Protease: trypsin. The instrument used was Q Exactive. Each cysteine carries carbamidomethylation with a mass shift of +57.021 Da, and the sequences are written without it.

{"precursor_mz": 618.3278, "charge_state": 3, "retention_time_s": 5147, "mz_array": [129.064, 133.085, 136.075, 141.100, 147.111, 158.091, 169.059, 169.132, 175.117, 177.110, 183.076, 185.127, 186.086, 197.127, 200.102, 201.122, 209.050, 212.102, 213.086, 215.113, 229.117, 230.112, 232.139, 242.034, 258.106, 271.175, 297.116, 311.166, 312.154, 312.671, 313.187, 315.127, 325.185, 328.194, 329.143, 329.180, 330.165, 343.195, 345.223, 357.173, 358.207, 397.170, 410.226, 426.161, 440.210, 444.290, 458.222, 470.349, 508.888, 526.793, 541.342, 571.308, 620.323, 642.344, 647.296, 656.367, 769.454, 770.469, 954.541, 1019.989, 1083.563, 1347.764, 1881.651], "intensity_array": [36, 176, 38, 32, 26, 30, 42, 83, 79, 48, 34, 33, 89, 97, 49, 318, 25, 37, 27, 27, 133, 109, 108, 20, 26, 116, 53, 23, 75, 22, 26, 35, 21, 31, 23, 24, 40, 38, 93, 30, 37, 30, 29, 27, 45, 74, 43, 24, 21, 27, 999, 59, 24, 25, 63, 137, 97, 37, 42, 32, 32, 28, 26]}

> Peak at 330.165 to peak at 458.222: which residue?
Subtraction gives 128.057, which matches the residue mass of glutamine (Q) (128.059).

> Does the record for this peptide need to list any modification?
No modifications to list.

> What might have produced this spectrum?
DLTQLAQEGQLDPVIGR
Assignment confidence: 99%
Could also be: n/a

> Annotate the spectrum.
y1 +R 175.117 | y2 +G 232.139 | y3 +I 345.223 | y4 +V 444.290 | y5 +P 541.342 | y5^2 271.175 | y6 +D 656.367 | y7 +L 769.454 | y9 +GQ 954.541 | y10 +E 1083.563 | b2 +DL 229.117 | b3 +T 330.165 | b4 +Q 458.222 | b5 +L 571.308 | b6 +A 642.344 | y1-NH3 158.091 | y2-NH3 215.113 | y3-NH3 328.194 | b3-H2O 312.154 | b4-H2O 440.210 | a2 201.122 | int(PV-CO) 169.132 | int(LA) 185.127 | int(GQ) 186.086 | int(PV) 197.127 | int(AQ) 200.102 | int(TQ-H2O) 212.102 | int(DP) 213.086 | int(TQ) 230.112 | int(QE) 258.106 | int(QEG-H2O) 297.116 | int(QLA) 313.187 | int(QEG) 315.127 | int(LTQ-H2O) 325.185 | int(AQE) 329.143 | int(LTQ) 343.195 | int(QLD) 357.173

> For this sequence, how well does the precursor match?
The m/z should be 618.3303 in theory, so the error is -4.0 ppm.

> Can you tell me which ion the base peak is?
The peak at m/z 541.342 is y5: the last 5 residues (PVIGR), charge 1+.

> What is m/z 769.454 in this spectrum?
At m/z 769.454: y7, corresponding to the last 7 residues (LDPVIGR), charge 1+.